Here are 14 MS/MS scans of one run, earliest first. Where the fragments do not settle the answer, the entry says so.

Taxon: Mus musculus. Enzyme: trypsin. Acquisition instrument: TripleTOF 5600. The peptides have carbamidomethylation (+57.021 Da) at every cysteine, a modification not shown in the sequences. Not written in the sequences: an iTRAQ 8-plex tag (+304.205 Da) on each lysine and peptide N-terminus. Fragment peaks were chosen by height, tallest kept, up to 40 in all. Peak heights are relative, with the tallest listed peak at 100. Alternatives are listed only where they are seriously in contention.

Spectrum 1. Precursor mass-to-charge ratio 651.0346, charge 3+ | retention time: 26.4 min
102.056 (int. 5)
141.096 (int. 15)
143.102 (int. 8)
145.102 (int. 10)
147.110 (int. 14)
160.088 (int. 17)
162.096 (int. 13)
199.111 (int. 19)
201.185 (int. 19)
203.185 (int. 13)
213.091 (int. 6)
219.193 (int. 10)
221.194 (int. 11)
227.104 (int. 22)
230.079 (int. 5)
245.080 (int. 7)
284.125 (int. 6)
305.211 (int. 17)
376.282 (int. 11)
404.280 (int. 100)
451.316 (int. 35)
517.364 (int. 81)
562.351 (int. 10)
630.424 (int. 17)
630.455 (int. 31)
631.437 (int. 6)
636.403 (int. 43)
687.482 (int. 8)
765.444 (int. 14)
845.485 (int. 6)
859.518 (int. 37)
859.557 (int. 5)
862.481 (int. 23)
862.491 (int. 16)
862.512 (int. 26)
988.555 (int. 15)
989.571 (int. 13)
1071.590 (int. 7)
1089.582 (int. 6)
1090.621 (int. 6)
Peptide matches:
  VLIGGDETPEGQK (99%)
Modified residues: only the fixed ones
Error: -3.3 ppm
Share of listed intensity explained: 63%
Bonds covered: 10 of 12
Order not shown by the fragments: G5-D6, G11-Q12
What each peak is: y1 = 451.316, y3 = 636.403, y4 = 765.444, y5 = 862.491, b1 = 404.280, b2 = 517.364, b3 = 630.455, b4 = 687.482, b6 = 859.518, b7 = 988.555, y2-NH3 = 562.351, b8-H2O = 1071.590, a1 = 376.282, int. PE = 227.104, int. GGD = 230.079, int. PEG = 284.125, imm. E = 102.056, whole tag = 305.211

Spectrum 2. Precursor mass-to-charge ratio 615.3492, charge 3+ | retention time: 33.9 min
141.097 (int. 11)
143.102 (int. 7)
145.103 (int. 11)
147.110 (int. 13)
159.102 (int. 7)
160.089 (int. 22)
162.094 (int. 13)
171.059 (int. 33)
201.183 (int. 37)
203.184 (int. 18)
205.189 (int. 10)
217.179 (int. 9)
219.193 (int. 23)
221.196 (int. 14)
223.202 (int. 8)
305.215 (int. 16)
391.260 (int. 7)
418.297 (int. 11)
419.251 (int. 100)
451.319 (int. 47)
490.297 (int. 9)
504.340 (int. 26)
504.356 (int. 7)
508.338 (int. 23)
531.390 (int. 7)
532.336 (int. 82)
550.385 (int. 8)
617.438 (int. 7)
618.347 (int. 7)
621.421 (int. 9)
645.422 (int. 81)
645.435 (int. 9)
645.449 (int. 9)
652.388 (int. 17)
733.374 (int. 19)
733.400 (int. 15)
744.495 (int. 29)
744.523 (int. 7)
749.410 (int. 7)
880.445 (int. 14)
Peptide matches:
  NILVFGEDGSGK (99%)
Modified residues: only the fixed ones
Error: -2.3 ppm
Share of listed intensity explained: 53%
Bonds covered: 7 of 11
Order not shown by the fragments: F5-D8, G9-S10
What each peak is: y1 = 451.319, y2 = 508.338, y4 = 652.388, b1 = 419.251, b2 = 532.336, b3 = 645.422, b4 = 744.495, y5-H2O = 749.410, a1 = 391.260, a2 = 504.340, a3 = 617.438

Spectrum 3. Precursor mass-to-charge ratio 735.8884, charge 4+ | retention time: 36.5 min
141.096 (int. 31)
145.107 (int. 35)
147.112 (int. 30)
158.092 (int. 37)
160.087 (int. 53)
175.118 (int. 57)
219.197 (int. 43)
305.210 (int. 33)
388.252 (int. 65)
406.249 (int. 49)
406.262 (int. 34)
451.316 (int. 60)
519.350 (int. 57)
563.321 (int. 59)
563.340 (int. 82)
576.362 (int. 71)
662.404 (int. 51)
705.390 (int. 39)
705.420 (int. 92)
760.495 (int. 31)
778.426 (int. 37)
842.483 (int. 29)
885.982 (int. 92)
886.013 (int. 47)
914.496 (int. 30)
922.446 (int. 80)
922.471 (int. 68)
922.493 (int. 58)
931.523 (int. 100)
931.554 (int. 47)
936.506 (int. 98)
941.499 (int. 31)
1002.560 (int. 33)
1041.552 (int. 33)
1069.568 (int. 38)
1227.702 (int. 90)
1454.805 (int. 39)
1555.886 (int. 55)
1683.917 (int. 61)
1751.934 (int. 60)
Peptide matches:
  TLGECGFTSQTARPQAPATVGLAFR (99%)
Modified residues: only the fixed ones
Error: +0.5 ppm
Share of listed intensity explained: 57%
Bonds covered: 16 of 24
Order not shown by the fragments: C5-G6, A12-R13, P14-Q15, P17-T19, G21-F24
What each peak is: y1 = 175.118, y5 = 563.321, y6 = 662.404, y9 = 931.523, y10 = 1002.560, y12 = 1227.702, y14 = 1454.805, y15 = 1555.886, y15^2 = 778.426, y16 = 1683.917, y16^2 = 842.483, y17^2 = 885.982, y18^2 = 936.506, b1 = 406.262, b2 = 519.350, b3 = 576.362, b4 = 705.420, b6 = 922.471, y1-NH3 = 158.092, y9-NH3 = 914.496, whole tag = 305.210

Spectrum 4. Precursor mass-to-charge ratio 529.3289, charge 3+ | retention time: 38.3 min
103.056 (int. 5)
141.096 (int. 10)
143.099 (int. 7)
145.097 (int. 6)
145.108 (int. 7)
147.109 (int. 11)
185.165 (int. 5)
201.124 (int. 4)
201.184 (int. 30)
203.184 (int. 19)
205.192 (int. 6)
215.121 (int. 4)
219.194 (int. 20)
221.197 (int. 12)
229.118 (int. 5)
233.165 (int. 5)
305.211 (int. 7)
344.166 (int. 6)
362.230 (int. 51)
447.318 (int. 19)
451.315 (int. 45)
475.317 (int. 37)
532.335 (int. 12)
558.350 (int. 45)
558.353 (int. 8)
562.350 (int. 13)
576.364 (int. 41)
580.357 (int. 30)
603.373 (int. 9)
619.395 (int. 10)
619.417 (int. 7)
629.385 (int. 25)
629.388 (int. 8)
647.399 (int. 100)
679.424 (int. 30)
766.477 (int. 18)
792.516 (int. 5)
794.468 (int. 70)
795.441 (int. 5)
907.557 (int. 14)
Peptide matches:
  GITAFIVEK (99%)
Modified residues: only the fixed ones
Error: -3.3 ppm
Share of listed intensity explained: 66%
Bonds covered: 8 of 8
Order not shown by the fragments: none
What each peak is: y1 = 451.315, y2 = 580.357, y3 = 679.424, y4 = 792.516, b1 = 362.230, b2 = 475.317, b3 = 576.364, b4 = 647.399, b5 = 794.468, b6 = 907.557, y2-H2O = 562.350, b3-H2O = 558.353, b4-H2O = 629.388, a2 = 447.318, a5 = 766.477, int. VE-CO = 201.124, int. VE = 229.118, whole tag = 305.211

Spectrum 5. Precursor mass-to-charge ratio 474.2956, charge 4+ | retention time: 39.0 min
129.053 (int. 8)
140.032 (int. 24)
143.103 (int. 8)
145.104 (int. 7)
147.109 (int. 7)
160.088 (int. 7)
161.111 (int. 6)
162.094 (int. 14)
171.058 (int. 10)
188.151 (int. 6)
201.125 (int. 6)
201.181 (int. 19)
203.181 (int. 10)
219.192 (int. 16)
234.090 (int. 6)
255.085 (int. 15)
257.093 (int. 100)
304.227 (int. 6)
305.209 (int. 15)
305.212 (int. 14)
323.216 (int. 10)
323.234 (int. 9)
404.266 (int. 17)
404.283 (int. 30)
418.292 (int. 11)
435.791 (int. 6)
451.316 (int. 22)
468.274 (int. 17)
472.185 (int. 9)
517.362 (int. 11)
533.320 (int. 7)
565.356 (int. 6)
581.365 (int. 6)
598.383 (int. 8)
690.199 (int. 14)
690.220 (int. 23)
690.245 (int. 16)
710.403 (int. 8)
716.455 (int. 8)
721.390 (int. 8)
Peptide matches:
  VLQATVVAVGSGGK (90%)
Modified residues: only the fixed ones
Error: +1.3 ppm
Share of listed intensity explained: 17%
Bonds covered: 5 of 13
Order not shown by the fragments: Q3-A4, T5-S11
What each peak is: y1 = 451.316, y3 = 565.356, b1 = 404.283, b2 = 517.362, b4 = 716.455, whole tag = 305.212

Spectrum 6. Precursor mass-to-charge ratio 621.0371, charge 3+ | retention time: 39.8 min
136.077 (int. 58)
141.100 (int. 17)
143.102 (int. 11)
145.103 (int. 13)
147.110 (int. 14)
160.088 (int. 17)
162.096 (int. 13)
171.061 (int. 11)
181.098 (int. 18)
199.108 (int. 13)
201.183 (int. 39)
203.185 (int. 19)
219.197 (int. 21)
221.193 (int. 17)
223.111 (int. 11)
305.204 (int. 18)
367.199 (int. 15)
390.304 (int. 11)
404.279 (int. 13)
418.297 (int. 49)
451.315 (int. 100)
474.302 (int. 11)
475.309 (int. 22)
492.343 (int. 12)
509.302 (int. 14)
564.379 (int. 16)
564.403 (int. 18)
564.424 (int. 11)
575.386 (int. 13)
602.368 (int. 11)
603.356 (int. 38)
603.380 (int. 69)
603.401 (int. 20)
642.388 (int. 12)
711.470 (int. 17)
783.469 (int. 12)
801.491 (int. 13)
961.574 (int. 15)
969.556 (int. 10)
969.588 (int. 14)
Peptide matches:
  IGQPTVSYFLK (99%)
Modified residues: only the fixed ones
Error: -4.1 ppm
Share of listed intensity explained: 52%
Bonds covered: 8 of 10
Order not shown by the fragments: P4-T5, S7-Y8
What each peak is: y1 = 451.315, y2 = 564.403, y3 = 711.470, y5 = 961.574, b1 = 418.297, b2 = 475.309, b3 = 603.380, b5 = 801.491, b5-H2O = 783.469, b7-H2O = 969.556, a1 = 390.304, a3 = 575.386, int. PT-H2O = 181.098, int. PT = 199.108, imm. Y = 136.077

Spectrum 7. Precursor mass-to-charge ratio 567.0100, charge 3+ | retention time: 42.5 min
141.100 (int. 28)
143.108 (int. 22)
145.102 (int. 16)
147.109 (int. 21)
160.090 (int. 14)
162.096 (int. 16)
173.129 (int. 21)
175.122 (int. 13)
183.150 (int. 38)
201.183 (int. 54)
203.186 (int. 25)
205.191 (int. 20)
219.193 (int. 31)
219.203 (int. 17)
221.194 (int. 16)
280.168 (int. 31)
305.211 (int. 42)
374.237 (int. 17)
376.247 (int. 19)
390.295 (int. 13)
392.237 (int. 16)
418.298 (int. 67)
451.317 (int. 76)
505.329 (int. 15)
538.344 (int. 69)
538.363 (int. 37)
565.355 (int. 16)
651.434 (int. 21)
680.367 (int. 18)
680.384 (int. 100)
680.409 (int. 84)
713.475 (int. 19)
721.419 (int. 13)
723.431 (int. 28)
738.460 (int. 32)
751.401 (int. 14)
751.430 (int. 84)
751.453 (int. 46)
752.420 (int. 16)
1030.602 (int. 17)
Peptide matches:
  LFDAPLSISK (99%)
Modified residues: only the fixed ones
Error: -5.6 ppm
Share of listed intensity explained: 45%
Bonds covered: 8 of 9
Order not shown by the fragments: P5-L6
What each peak is: y1 = 451.317, y2 = 538.344, y3 = 651.434, y4 = 738.460, b1 = 418.298, b2 = 565.355, b3 = 680.384, b4 = 751.430, b7-H2O = 1030.602, a1 = 390.295, a4 = 723.431, whole tag = 305.211

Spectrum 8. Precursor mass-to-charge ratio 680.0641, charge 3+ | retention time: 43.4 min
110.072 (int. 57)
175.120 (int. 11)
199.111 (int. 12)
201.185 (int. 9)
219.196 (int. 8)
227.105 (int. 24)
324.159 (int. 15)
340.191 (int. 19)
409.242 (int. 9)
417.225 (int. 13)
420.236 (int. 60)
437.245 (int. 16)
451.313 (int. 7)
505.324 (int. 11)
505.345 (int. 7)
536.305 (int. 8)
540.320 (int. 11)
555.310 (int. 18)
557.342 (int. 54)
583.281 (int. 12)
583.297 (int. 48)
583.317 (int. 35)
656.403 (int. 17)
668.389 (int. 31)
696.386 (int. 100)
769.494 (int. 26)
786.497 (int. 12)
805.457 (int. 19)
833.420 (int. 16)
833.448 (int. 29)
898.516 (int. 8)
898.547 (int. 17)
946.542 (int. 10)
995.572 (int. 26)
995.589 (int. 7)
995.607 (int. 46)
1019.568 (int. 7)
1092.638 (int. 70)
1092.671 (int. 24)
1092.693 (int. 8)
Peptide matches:
  DYLHLPPEIVPATLR (90%)
Modified residues: only the fixed ones
Error: +6.8 ppm
Share of listed intensity explained: 69%
Bonds covered: 11 of 14
Order not shown by the fragments: P11-L14
What each peak is: y1 = 175.120, y5 = 557.342, y6 = 656.403, y7 = 769.494, y8 = 898.547, y9 = 995.589, y10 = 1092.638, b1 = 420.236, b2 = 583.297, b3 = 696.386, b4 = 833.448, b4^2 = 417.225, b5 = 946.542, y5-NH3 = 540.320, a2 = 555.310, a3 = 668.389, a4 = 805.457, int. PE = 227.105, int. PPE = 324.159, int. PPEIV = 536.305, imm. H = 110.072

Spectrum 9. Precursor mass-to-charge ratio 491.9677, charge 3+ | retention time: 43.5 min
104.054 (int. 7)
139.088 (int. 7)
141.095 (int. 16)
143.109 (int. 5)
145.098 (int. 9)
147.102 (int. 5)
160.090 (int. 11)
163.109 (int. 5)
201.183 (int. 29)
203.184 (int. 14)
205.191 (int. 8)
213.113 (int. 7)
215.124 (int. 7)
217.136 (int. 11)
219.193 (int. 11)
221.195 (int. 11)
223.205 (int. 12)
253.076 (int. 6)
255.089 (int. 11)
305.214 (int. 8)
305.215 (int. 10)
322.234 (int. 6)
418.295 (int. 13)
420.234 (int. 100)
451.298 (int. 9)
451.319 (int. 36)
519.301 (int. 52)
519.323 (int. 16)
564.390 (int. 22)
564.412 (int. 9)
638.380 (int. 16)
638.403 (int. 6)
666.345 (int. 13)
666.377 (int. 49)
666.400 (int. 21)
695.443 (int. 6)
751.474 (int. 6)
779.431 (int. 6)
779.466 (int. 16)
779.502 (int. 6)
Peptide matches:
  DVFLMLK (99%)
Modified residues: only the fixed ones
Error: -5.0 ppm
Share of listed intensity explained: 51%
Bonds covered: 6 of 6
Order not shown by the fragments: none
What each peak is: y1 = 451.319, y2 = 564.412, y3 = 695.443, b1 = 420.234, b2 = 519.301, b3 = 666.377, b4 = 779.466, y6-NH3^2 = 519.323, a3 = 638.380, imm. M = 104.054, whole tag = 305.214

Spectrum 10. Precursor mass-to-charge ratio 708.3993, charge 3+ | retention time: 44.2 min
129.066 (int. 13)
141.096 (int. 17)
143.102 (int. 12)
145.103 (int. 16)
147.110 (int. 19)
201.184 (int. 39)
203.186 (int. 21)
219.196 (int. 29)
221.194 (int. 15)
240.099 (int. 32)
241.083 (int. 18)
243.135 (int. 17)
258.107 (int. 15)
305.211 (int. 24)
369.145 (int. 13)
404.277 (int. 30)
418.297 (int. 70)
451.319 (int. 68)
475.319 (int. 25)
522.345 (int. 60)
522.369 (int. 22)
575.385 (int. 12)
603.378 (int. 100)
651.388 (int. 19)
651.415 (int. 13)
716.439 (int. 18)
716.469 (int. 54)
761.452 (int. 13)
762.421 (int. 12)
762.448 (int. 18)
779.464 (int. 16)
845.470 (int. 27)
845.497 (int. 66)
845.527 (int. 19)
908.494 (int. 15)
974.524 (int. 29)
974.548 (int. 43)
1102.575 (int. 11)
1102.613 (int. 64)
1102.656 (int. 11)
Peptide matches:
  IGQLEEQLEQEAK (99%)
Modified residues: only the fixed ones
Error: +1.4 ppm
Share of listed intensity explained: 64%
Bonds covered: 12 of 12
Order not shown by the fragments: none
What each peak is: y1 = 451.319, y2 = 522.345, y3 = 651.388, y4 = 779.464, y5 = 908.494, b1 = 418.297, b2 = 475.319, b3 = 603.378, b4 = 716.469, b5 = 845.497, b6 = 974.548, b7 = 1102.613, y4-H2O = 761.452, y4-NH3 = 762.421, a3 = 575.385, int. EQ-H2O = 240.099, int. LE = 243.135, int. EQ = 258.107, whole tag = 305.211

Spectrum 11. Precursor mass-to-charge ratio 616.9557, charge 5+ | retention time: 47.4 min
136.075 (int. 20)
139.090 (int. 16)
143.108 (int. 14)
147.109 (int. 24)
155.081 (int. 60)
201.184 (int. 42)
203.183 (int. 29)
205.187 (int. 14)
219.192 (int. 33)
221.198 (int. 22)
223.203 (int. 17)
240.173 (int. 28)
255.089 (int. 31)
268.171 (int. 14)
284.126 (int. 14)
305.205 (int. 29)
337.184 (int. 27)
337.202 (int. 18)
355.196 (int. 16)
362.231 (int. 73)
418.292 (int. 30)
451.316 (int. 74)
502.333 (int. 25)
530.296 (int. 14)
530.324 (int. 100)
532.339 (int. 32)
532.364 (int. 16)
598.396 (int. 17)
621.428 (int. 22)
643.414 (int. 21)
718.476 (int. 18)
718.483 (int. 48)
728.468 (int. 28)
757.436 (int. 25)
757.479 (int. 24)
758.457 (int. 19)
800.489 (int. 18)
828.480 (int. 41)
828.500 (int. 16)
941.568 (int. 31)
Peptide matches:
  GPAIGGALPGISIQGPEGNLQMPGIK (80%)
  GPAIGGALPGISIQGPQGNLQMPGIK selected as M+1 (10%)
Another sequence also explains some of the peaks.
What each peak is for the leading candidate: y1 = 451.316, y3 = 621.428, y4 = 718.476, b1 = 362.231, b3 = 530.324, b4 = 643.414, b6 = 757.436, b7 = 828.480, b8 = 941.568, a3 = 502.333, a7 = 800.489, int. PGIS = 355.196

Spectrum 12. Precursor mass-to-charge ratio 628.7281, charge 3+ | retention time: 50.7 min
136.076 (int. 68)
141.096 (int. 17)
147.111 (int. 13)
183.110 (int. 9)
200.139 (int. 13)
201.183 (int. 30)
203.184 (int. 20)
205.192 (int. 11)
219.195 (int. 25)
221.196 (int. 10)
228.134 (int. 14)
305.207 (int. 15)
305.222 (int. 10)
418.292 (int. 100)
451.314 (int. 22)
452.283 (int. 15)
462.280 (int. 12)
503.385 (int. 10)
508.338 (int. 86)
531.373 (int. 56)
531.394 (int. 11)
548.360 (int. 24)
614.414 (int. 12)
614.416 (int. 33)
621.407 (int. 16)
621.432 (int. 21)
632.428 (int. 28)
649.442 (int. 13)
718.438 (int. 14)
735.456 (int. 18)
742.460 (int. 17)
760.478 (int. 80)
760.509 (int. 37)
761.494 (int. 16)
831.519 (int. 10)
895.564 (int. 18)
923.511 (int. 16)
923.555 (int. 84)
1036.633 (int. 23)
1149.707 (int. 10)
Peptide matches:
  LLTQYILNLGK (99%)
Modified residues: only the fixed ones
Error: -4.3 ppm
Share of listed intensity explained: 68%
Bonds covered: 10 of 10
Order not shown by the fragments: none
What each peak is: y1 = 451.314, y2 = 508.338, y3 = 621.432, y4 = 735.456, b1 = 418.292, b2 = 531.373, b3 = 632.428, b4 = 760.478, b5 = 923.555, b6 = 1036.633, b7 = 1149.707, y4-NH3 = 718.438, y5-NH3 = 831.519, b3-H2O = 614.416, b4-H2O = 742.460, a2 = 503.385, int. LN-CO = 200.139, int. LN = 228.134, imm. Y = 136.076, whole tag = 305.207

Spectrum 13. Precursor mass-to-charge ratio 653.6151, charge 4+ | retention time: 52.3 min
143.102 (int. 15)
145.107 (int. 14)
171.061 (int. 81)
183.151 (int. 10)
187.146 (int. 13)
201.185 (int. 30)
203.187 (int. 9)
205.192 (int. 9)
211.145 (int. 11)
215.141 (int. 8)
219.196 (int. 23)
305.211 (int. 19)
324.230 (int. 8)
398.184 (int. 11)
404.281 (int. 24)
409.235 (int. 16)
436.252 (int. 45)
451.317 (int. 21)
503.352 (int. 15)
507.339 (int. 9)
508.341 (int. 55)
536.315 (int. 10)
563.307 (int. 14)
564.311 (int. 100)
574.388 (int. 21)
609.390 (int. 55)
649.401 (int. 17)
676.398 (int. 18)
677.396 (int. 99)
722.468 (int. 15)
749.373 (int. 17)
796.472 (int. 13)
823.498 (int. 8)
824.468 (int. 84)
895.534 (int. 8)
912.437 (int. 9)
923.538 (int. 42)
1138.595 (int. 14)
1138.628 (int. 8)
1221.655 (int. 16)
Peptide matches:
  VVAPFMSNIPLLLYPQDHPR (90%)
Modified residues: only the fixed ones
Error: +0.5 ppm
Share of listed intensity explained: 13%
Bonds covered: 7 of 19
Order not shown by the fragments: P4-L11, P15-D17, H18-R20
What each peak is: y3 = 409.235, y6 = 749.373, y7 = 912.437, y9 = 1138.595, b1 = 404.281, b2 = 503.352, b3 = 574.388, whole tag = 305.211

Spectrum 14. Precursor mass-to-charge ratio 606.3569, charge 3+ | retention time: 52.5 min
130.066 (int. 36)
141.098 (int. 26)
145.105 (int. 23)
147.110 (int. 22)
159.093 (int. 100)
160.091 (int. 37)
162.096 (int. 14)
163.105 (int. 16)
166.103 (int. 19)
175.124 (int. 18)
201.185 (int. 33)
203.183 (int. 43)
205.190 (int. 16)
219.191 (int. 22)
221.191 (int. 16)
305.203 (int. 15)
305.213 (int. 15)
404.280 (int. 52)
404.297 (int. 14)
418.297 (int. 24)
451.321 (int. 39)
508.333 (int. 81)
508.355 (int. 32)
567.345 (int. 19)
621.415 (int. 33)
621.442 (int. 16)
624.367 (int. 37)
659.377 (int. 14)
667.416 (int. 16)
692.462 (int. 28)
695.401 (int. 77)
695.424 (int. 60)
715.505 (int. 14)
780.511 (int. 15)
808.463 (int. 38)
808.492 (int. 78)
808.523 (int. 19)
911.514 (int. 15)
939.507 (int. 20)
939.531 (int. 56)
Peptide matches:
  VYGALMWALGK (99%)
Modified residues: only the fixed ones
Error: -2.3 ppm
Share of listed intensity explained: 49%
Bonds covered: 10 of 10
Order not shown by the fragments: none
What each peak is: y1 = 451.321, y2 = 508.333, y3 = 621.415, y4 = 692.462, b1 = 404.280, b2 = 567.345, b3 = 624.367, b4 = 695.401, b5 = 808.492, b6 = 939.531, imm. W = 159.093, whole tag = 305.213